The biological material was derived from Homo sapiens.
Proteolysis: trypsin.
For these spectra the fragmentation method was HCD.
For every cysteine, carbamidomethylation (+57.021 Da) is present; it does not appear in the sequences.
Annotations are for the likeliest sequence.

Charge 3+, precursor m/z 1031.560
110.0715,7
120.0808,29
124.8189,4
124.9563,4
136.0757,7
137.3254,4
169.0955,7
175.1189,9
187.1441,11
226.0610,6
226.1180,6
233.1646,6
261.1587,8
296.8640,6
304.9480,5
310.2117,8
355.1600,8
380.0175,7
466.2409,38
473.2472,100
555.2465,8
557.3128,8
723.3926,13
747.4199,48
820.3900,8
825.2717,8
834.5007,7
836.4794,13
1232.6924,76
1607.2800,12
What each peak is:
- y1 +R, 175.1189
- y5, 473.2472
- y7 +HL, 723.3926
- y8 +L, 836.4794
- y11 +PWL, 1232.6924
- b5, 557.3128
- internal PLV, 310.2117
- immonium H, 110.0715
- immonium Y, 136.0757
ID: GRTLEPYPLVIAGEHNIPWLLHLPGSGR (0.60)
Measured neutral mass: 3091.658 Da